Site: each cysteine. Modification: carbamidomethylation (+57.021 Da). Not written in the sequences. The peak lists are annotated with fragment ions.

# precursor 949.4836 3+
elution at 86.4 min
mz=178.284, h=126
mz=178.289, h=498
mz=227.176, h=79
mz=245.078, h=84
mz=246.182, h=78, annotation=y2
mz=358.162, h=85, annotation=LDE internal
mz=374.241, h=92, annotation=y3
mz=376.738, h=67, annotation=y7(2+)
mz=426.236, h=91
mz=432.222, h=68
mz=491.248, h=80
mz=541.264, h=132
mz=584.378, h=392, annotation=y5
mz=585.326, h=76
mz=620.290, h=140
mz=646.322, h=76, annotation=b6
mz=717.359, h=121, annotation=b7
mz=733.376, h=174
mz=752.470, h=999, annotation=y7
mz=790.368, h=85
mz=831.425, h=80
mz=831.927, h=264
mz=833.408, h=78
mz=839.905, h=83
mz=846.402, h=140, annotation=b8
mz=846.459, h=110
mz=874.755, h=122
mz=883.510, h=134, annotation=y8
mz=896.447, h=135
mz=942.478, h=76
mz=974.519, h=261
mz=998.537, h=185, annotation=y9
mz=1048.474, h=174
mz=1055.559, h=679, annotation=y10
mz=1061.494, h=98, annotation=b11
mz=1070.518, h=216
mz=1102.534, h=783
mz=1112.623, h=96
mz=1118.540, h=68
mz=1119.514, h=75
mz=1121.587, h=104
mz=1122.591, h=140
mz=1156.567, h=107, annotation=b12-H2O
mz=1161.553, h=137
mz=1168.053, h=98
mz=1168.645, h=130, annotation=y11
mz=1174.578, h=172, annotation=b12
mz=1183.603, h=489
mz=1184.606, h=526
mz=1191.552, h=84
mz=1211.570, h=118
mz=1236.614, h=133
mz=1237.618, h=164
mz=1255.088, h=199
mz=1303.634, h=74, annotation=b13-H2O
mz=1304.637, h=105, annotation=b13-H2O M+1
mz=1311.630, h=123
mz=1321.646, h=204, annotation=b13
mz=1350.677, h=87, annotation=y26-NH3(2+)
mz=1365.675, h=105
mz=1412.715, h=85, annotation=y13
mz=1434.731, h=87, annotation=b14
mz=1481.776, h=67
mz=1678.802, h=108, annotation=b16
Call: EGLFQAAEGGTLFLDEIGDMPAPLQVK [near certain, 98%]
Mods: none; Molecular formula: C128H200N30O41S; Theoretical neutral mass: 2845.4208 Da; Precursor error: +2.9 ppm; Bonds covered: 15 of 26; Source protein: Transcriptional regulatory protein QseF (qseF, P0AFU5); Protein positions: 221-247

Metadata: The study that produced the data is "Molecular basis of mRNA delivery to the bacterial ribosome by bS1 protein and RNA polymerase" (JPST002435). Source organism: Escherichia coli. Conditions of this sample: fraction: peptide SEC fraction 6. For digestion, trypsin was used. MS/MS on Orbitrap Fusion Lumos, fragmentation by HCD.